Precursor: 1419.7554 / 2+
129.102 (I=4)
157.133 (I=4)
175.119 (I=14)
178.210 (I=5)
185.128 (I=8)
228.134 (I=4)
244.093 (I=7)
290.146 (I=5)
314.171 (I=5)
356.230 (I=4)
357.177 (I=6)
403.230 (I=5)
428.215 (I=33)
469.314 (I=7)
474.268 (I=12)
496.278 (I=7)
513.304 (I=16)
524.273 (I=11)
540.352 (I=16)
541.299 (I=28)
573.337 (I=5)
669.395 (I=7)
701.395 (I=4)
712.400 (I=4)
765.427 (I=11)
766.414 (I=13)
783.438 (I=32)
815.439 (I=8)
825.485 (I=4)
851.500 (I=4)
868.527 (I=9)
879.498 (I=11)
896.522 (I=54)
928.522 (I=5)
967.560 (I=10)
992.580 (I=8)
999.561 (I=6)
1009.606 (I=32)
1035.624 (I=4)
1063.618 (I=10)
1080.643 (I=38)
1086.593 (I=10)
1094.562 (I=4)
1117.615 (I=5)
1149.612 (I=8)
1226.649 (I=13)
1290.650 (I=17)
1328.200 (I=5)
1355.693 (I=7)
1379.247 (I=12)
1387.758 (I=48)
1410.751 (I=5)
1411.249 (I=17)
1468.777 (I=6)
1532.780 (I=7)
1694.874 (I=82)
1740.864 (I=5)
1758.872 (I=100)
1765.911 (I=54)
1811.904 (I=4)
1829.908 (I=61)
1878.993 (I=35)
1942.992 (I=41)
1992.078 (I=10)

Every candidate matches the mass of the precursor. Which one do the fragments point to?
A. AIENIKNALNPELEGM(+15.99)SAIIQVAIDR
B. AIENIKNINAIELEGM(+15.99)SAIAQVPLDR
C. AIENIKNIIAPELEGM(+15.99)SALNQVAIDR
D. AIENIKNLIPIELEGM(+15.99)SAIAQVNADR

C (AIENIKNIIAPELEGM(+15.99)SALNQVAIDR).

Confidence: 0.99
Matched peaks:
175.119	y1 +R
290.146	y2 +D
403.230	y3 +I
474.268	y4 +A
573.337	y5 +V
701.395	y6 +Q
815.439	y7 +N
928.522	y8 +L
999.561	y9 +A
1086.593	y10 +S
1290.650	y12 +GM(+15.99)
1532.780	y14 +LE
1758.872	y16 +PE
1829.908	y17 +A
1942.992	y18 +I
1149.612	y21^2 +KNI
185.128	b2 +AI
314.171	b3 +E
428.215	b4 +N
541.299	b5 +I
669.395	b6 +K
783.438	b7 +N
896.522	b8 +I
1009.606	b9 +I
1080.643	b10 +A
1226.649	y12-64
1355.693	y13-64
1468.777	y14-64
1694.874	y16-64
1740.864	y16-18
1765.911	y17-64
1811.904	y17-18
1878.993	y18-64
1992.078	y19-64
1117.615	y21-64^2
524.273	b5-17
765.427	b7-18
766.414	b7-17
879.498	b8-17
992.580	b9-17
1063.618	b10-17
157.133	a2
513.304	a5
868.527	a8
1387.758	prec-64^2
1410.751	prec-18^2
1411.249	prec-17^2
228.134	int. NI
244.093	int. EN
356.230	int. NIK
357.177	int. IEN
469.314	int. IKNI